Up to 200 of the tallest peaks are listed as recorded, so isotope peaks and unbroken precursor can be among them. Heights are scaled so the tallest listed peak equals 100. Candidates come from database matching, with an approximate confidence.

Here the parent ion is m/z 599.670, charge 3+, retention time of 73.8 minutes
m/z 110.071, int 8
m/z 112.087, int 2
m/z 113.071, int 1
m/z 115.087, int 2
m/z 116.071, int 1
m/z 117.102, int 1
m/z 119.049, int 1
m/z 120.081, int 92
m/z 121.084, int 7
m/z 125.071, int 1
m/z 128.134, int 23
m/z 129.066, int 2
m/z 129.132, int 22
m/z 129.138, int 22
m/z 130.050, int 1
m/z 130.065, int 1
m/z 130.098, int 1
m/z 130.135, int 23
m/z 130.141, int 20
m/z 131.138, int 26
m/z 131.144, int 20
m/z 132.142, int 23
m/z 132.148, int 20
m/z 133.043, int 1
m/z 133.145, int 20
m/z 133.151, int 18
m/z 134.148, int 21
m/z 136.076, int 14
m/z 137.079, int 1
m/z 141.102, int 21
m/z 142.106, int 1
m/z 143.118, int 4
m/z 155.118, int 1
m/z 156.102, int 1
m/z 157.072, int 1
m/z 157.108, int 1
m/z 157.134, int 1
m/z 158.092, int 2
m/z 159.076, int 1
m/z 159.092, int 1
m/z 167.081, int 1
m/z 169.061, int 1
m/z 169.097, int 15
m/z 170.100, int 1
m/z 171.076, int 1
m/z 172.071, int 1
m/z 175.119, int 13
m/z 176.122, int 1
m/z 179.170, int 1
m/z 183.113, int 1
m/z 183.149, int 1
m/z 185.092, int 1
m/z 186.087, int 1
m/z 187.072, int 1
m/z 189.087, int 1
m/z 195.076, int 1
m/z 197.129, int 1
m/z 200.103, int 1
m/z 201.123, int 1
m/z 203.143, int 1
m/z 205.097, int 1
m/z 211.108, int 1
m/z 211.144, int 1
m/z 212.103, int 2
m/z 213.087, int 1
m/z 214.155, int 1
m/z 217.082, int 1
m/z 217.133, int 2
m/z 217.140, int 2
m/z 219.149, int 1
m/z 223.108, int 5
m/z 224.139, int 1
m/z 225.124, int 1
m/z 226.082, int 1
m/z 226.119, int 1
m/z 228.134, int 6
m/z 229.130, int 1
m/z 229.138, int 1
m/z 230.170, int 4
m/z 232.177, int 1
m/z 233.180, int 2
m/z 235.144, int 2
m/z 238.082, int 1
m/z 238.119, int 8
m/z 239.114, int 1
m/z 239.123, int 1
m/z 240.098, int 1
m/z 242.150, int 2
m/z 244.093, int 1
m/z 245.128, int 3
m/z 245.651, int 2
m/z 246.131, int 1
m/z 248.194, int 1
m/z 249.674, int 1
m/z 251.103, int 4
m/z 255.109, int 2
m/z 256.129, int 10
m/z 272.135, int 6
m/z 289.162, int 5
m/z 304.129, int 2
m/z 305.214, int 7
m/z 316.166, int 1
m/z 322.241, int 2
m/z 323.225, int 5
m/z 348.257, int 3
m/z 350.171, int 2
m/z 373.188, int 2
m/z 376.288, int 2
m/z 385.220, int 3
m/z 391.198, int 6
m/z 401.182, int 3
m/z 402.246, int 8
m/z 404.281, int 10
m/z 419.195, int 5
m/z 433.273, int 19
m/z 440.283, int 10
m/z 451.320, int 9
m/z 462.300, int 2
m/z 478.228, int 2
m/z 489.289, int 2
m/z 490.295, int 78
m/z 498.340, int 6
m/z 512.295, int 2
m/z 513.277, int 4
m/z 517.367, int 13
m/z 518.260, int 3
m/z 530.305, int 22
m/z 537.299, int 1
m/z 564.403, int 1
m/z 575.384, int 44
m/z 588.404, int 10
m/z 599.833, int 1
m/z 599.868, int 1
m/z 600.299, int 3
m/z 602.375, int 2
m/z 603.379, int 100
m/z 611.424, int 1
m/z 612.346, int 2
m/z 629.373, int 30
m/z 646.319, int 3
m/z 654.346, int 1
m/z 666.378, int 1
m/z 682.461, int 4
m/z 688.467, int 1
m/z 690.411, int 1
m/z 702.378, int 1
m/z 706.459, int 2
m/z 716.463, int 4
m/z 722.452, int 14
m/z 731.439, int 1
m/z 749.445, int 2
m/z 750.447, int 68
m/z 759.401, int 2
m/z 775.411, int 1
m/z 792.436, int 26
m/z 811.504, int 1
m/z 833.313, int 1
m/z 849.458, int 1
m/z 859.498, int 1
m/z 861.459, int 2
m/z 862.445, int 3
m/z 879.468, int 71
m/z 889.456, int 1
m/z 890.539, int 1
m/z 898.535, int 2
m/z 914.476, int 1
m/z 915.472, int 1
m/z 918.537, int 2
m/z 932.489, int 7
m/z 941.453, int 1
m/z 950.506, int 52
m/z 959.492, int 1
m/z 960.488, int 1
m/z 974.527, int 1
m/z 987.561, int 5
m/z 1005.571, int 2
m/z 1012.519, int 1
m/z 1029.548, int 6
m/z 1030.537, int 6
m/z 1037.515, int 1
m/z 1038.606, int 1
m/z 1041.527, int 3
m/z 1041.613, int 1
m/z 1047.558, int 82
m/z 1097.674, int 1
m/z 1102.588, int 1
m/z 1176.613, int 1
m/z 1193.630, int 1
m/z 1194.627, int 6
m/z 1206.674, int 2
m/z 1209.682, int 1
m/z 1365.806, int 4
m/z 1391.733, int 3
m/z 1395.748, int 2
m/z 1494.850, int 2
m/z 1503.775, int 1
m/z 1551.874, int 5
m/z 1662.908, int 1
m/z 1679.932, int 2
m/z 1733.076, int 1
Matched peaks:
- 175.12: y1
- 289.16: y2
- 402.25: y3
- 530.31: y4
- 629.37: y5
- 792.44: y6
- 879.47: y7
- 950.51: y8
- 1047.56: y9
- 1194.63: y10
- 433.27: b1
- 490.30: b2
- 603.38: b3
- 750.45: b4
- 918.54: b6
- 1005.57: b7
- 1395.75: b10
- 157.11: y1-H2O
- 158.09: y1-NH3
- 272.14: y2-NH3
- 385.22: y3-NH3
- 512.30: y4-H2O
- 513.28: y4-NH3
- 612.35: y5-NH3
- 775.41: y6-NH3
- 861.46: y7-H2O
- 862.45: y7-NH3
- 932.49: y8-H2O
- 1029.55: y9-H2O
- 1030.54: y9-NH3
- 1176.61: y10-H2O
- 987.56: b7-H2O
- 462.30: a2
- 575.38: a3
- 722.45: a4
- 890.54: a6
- 141.10: int(PA-CO)
- 159.08: int(AS)
- 169.10: int(PA)
- 214.16: int(QI-CO)
- 217.13: int(FP-CO)
- 223.11: int(SY-CO)
- 228.13: int(VQ)
- 238.12: int(PAS-H2O)
- 242.15: int(QI)
- 245.13: int(FP)
- 251.10: int(SY)
- 256.13: int(PAS)
- 316.17: int(FPA)
- 350.17: int(SYV)
- 391.20: int(YVQ)
- 419.20: int(PASY)
- 478.23: int(SYVQ)
- 518.26: int(PASYV)
- 646.32: int(PASYVQ)
- 112.09: R-NH3 immonium
- 120.08: F immonium
- 136.08: Y immonium
- 305.21: whole tag
- 128.13: reporter
- 129.13: reporter
- 129.14: reporter
- 130.14: reporter
- 130.14: reporter
- 131.14: reporter
- 131.14: reporter
- 132.14: reporter
- 132.15: reporter
- 133.15: reporter
- 133.15: reporter
- 134.15: reporter
- 121.08: F immonium isotope
- 137.08: Y immonium isotope
- 142.11: int(PA-CO) isotope
- 170.10: int(PA) isotope
- 176.12: y1 isotope
- 229.14: int(VQ) isotope
- 239.12: int(PAS-H2O) isotope
- 246.13: int(FP) isotope
Possible identities: {"(tmtpro)-QGIFPASYVQINR": "99%"}
Explained intensity: 84%
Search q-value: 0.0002
Species: Rattus norvegicus
Precursor neutral mass: 1795.988 Da
Stretches of unproven order: none

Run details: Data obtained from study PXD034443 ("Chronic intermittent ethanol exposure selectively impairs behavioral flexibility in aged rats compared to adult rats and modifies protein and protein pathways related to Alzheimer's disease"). organism=Rattus norvegicus. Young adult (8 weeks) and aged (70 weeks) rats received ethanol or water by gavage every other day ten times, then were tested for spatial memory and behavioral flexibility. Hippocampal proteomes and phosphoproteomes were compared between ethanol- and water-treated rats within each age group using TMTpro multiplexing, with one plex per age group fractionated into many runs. Experimental condition: material: hippocampus; time: aged (70 weeks old at start); tmt mix: ethanol gavage and water gavage rats; fraction: 14. Digestion of the proteins employed trypsin. Acquisition was done on Q Exactive HF.